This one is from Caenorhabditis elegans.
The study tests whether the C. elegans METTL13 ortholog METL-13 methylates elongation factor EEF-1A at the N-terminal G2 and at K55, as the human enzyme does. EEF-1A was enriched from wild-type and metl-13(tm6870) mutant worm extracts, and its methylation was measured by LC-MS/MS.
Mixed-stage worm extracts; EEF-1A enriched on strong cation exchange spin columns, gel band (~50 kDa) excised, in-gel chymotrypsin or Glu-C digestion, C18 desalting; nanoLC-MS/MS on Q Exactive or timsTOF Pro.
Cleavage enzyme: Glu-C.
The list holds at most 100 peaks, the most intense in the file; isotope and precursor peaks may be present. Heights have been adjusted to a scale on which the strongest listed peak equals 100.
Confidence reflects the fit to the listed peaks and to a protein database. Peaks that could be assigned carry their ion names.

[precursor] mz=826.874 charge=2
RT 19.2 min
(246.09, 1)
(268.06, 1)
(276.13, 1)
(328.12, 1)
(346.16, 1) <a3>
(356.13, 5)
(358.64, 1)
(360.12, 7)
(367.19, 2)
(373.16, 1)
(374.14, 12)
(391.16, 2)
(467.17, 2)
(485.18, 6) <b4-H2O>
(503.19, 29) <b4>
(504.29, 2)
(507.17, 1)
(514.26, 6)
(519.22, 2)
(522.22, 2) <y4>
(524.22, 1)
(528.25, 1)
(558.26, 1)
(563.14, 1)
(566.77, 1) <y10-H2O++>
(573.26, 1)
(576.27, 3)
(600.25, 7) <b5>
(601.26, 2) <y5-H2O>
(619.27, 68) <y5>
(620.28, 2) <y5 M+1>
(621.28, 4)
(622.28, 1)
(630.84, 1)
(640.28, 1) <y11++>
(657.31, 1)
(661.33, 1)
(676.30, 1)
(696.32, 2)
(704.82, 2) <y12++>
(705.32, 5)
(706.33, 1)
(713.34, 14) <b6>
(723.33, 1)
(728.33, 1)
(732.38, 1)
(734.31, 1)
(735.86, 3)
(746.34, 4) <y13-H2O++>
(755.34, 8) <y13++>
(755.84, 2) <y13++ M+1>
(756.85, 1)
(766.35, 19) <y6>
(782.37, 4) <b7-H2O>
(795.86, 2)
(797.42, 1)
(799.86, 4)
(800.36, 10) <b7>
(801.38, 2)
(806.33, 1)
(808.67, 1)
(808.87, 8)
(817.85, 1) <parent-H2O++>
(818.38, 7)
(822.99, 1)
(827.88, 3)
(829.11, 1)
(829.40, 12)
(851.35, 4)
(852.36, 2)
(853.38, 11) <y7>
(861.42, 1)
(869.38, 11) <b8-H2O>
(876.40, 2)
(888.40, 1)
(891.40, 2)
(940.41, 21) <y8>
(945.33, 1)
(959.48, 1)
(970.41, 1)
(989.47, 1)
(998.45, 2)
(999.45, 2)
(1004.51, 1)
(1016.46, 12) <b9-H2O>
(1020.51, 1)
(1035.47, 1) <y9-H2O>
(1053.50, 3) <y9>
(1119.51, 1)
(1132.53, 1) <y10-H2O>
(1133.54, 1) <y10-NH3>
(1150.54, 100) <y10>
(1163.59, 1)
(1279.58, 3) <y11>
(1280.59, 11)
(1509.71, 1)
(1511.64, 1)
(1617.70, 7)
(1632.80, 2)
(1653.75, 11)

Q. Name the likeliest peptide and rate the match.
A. [+42.0106]-TTEEPISSFPMDKE (secure, 99%)

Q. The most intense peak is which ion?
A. m/z 1150.54 is y10: the last 10 residues (PISSFPMDKE), charge 1+.

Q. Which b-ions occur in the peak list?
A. b4, b5, b6 and b7.

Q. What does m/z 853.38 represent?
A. Ion y7 is the peak at m/z 853.38: the last 7 residues (SFPMDKE), charge 1+.

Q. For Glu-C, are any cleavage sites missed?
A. n = 1; after E3.